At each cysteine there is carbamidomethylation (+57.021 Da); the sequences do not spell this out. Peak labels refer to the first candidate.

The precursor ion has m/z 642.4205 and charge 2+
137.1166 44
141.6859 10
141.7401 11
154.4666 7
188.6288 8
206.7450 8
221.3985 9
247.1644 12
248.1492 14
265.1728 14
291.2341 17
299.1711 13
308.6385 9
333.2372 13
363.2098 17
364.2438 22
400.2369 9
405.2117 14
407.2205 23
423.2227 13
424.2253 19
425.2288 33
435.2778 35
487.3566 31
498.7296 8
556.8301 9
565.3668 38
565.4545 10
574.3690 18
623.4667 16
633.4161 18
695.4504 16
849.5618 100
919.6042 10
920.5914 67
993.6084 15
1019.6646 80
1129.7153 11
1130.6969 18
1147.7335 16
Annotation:
mz,ion
137.1166,y1-H2O
247.1644,b2-H2O
248.1492,b2-NH3
265.1728,b2
291.2341,y2
299.1711,int(QVA)
333.2372,int(K(+8)PV)
363.2098,int(PEK(+8))
364.2438,b3
435.2778,b4
487.3566,y4
565.3668,b10²⁺
574.3690,y10²⁺
623.4667,y5
633.4161,precursor-H2O²⁺
849.5618,y7
920.5914,y8
993.6084,b9
1019.6646,y9
1129.7153,b10
1130.6969,y10-NH3
1147.7335,y10
Best hit: K(+8)QVAPEK(+8)PVK(+8)K(+8)
Estimated confidence: 99%
Competing matches: none found
Modified residues: a heavy SILAC label on K1, a heavy SILAC label on K7, a heavy SILAC label on K10 and a heavy SILAC label on K11 | Chemical formula: C33[13C]24H102N8[15N]8O15 | Mass error: -1.1 ppm | Backbone bonds with an ion: 8 of 10 | Species: Homo sapiens | Measured neutral mass: 1282.826 Da | Residues the ladder does not order: P5-E6, P8-V9

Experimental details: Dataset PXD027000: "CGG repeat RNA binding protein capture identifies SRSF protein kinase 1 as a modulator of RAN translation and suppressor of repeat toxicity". Source organism: Homo sapiens. Experimental condition: strain: HEK293T; material: cells; extract: FLAG pull-down of PP7-tagged RNA. The protein sample was treated with trypsin for digestion. The instrument was Orbitrap Fusion, and the fragmentation method was HCD.